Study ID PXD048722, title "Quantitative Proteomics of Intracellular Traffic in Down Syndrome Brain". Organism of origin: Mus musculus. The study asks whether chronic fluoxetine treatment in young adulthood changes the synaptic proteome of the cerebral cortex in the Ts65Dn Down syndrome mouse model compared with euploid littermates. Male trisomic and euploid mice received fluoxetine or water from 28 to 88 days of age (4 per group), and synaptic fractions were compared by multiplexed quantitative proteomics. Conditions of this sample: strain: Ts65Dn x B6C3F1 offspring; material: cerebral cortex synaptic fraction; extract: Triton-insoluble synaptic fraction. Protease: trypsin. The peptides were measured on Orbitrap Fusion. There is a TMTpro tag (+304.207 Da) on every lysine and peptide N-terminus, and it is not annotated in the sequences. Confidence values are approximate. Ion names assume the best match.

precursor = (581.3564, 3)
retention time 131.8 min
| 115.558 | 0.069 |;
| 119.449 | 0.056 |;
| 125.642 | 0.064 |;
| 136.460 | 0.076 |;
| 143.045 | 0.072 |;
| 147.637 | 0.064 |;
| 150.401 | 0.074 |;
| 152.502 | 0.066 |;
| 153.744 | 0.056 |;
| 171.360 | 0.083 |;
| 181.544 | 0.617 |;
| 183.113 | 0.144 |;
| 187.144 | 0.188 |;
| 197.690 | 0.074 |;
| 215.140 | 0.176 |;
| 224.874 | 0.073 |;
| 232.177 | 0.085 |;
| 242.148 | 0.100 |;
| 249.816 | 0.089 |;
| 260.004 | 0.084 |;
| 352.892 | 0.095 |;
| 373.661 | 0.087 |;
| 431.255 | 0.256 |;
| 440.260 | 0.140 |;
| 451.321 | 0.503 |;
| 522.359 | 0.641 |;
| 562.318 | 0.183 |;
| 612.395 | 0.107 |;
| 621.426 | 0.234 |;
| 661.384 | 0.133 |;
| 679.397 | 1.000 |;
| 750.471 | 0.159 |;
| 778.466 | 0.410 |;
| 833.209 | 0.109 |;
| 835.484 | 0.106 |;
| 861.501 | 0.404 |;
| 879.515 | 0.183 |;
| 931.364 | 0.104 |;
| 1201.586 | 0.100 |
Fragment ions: [(451.32, "y1"), (522.36, "y2"), (621.43, "y3"), (750.47, "y4"), (679.40, "b4"), (778.47, "b5"), (879.52, "b6"), (562.32, "b3-H2O"), (661.38, "b4-H2O"), (861.50, "b6-H2O"), (187.14, "internal TL-CO"), (215.14, "internal TL")]
Candidate peptides: {"TSSVVTLEVAK": "very strong, 99%"}
Molecular formula: C65[13C]14H138N14[15N]4O24
Backbone bonds with an ion: 7 of 10
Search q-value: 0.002
Protein: Afadin (Afdn, Q9QZQ1)
Position in protein: 1081-1091
Species: Mus musculus
Residues whose order the peaks leave open: T1-V4